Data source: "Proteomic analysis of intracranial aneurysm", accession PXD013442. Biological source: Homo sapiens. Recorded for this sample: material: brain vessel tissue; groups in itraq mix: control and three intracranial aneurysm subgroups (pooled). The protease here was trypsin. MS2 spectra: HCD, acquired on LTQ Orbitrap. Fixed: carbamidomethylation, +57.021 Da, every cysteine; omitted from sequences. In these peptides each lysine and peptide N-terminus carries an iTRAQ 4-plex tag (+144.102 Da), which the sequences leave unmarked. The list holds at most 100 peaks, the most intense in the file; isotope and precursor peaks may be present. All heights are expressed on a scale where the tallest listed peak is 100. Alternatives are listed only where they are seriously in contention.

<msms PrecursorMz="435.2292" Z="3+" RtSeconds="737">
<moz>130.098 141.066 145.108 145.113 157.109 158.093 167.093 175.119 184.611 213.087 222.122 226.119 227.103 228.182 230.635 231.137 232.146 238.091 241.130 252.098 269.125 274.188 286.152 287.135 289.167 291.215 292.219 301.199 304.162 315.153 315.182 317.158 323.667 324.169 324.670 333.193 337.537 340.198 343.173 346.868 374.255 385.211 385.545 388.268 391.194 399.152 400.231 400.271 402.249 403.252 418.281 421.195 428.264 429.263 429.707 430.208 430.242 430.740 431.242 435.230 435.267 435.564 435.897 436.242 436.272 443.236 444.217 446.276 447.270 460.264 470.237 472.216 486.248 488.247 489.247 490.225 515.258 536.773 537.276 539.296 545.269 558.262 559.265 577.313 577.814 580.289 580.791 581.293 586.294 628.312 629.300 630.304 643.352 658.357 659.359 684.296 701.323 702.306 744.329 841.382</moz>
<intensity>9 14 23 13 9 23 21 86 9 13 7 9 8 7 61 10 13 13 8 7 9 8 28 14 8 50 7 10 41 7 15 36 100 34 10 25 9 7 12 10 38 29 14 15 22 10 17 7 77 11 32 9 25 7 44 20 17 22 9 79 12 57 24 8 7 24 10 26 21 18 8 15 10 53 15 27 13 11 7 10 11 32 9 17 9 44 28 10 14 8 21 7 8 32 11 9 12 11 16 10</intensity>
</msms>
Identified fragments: 175.12 = y1 +R | 304.16 = y2 +E | 460.26 = y3 +R | 230.64 = y3^2 | 323.67 = y5^2 +AD | 429.71 = y7^2 +PD | 486.25 = y8^2 +L | 536.77 = y9^2 +T | 333.19 = b2 +ST | 446.28 = b3 +L | 658.36 = b5 +PD | 157.11 = y1-18 | 158.09 = y1-17 | 286.15 = y2-18 | 287.14 = y2-17 | 443.24 = y3-17 | 222.12 = y3-17^2 | 558.26 = y4-17 | 628.31 = y5-18 | 629.30 = y5-17 | 315.15 = y5-17^2 | 744.33 = y6-17 | 841.38 = y7-17 | 421.20 = y7-17^2 | 315.18 = b2-18 | 428.26 = b3-18 | 418.28 = a3 | 435.23 = parent^3 | 213.09 = int PD | 343.17 = int ADR | 399.15 = int PDAD | 472.22 = int ADRE | 684.30 = int PDADRE | 145.11 = cleaved tag | 231.14 = y3^2+i | 324.17 = y5^2+i | 324.67 = y5^2+2i | 429.26 = b3-18+i | 430.21 = y7^2+i | 435.56 = parent^3+i | 435.90 = parent^3+2i | 537.28 = y9^2+i | 559.27 = y4-17+i | 630.30 = y5-17+i | 659.36 = b5+i
Candidate peptides:
  STLPDADRER	99%
Precursor error: +0.6 ppm | Protein match: Alpha-actinin-4 (ACTN4, O43707) | Position in protein: 575-584 | Taxon: Homo sapiens | Neutral mass: 1302.666 Da | Residues whose order the peaks leave open: P4-D5, A6-D7